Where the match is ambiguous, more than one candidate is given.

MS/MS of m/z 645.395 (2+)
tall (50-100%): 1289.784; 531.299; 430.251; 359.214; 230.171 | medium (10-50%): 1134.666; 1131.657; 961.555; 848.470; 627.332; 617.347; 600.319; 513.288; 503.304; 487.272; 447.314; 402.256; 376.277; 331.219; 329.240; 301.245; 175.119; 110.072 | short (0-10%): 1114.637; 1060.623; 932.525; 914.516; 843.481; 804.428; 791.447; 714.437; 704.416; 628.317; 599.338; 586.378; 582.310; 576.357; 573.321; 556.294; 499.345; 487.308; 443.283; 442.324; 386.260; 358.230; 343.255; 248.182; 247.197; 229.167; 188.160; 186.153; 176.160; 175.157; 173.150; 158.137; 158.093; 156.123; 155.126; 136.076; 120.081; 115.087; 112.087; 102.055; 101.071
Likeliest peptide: [TMT6plex]-VLGSQEAK[TMT6plex]
Certainty: 99%
Lower-ranked matches: none close
Elemental formula: C51[13C]8H102N12[15N]2O17
Intensity explained: 37%
Protein: EH domain-binding protein 1-like protein 1 (EHBP1L1, Q8N3D4)
Protein positions: 911-918
Precursor neutral mass: 1288.775 Da
Order taken from the database: none
Labelled peaks: 101.07 (immonium Q), 102.06 (immonium E), 230.17 (cleaved tag), 301.25 (a1), 329.24 (b1), 376.28 (y1), 442.32 (b2), 447.31 (y2), 499.35 (b3), 576.36 (y3), 586.38 (b4), 704.42 (y4), 714.44 (b5), 791.45 (y5), 843.48 (b6), 848.47 (y6), 914.52 (b7), 961.56 (y7), 1289.78 (parent)

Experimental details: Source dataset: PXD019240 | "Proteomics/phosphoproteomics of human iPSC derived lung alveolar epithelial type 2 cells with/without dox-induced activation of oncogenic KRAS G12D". The sample analysed here came from Homo sapiens. Recorded for this sample: strain: iPSC line with NKX2-1 GFP and SFTPC tdTomato reporters; material: iPSC-derived alveolar epithelial type 2 cells; genotype: doxycycline-inducible KRAS G12D in AAVS1; extract: whole proteome; tmt mix: doxycycline vs vehicle. Protease used: trypsin. Acquisition instrument: Q Exactive HF-X. These are deconvoluted peaks, so an ion of higher charge, the precursor included, can appear at its 1+ m/z.